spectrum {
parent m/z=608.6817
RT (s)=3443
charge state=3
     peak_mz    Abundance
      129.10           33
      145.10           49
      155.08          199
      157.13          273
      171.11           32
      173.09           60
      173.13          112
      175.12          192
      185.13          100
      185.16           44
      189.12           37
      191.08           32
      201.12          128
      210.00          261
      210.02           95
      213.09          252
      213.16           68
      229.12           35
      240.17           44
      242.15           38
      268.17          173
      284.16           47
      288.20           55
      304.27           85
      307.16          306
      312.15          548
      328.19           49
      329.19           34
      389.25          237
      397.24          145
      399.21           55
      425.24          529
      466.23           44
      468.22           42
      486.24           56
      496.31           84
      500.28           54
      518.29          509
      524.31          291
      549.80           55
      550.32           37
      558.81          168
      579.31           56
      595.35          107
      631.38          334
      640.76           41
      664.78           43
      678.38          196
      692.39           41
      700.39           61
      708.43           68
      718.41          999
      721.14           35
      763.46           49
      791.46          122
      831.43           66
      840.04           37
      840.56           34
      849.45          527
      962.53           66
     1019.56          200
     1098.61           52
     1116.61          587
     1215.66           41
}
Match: ALPDVLVPGLMSIETLR - 99%
Mods: none
Formula: C82H142N20O24S
Precursor error: +0.3 ppm
Matched intensity: 76%
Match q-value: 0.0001
From protein: Glutamate/leucine/phenylalanine/valine dehydrogenase family protein (TGGT1_249390, S7W941)
Protein positions: 1134-1150
Protein's organism: Toxoplasma gondii
Order not shown by the fragments: A1-L2, P3-L6
Fragment ions: 175.12: y1; 288.20: y2; 389.25: y3; 518.29: y4; 631.38: y5; 718.41: y6; 849.45: y7; 962.53: y8; 1019.56: y9; 1116.61: y10; 558.81: y10++; 1215.66: y11; 185.13: b2; 708.43: b7; 500.28: y4-H2O; 700.39: y6-H2O; 831.43: y7-H2O; 1098.61: y10-H2O; 549.80: y10-H2O++; 157.13: a2; 155.08: int. PG; 171.11: int. GL; 173.13: int. SI-CO; 185.16: int. VL-CO; 201.12: int. SI; 213.09: int. PD; 213.16: int. VL; 268.17: int. PGL; 312.15: int. PDV; 328.19: int. DVL; 399.21: int. PGLM; 425.24: int. LPDV; 486.24: int. PGLMS; 524.31: int. PDVLV

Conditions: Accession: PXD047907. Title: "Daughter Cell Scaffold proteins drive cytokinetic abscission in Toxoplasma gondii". Species: Toxoplasma gondii GT1. Sample conditions: material: tachyzoites. The digestion used trypsin. The mass spectrometer was Q Exactive.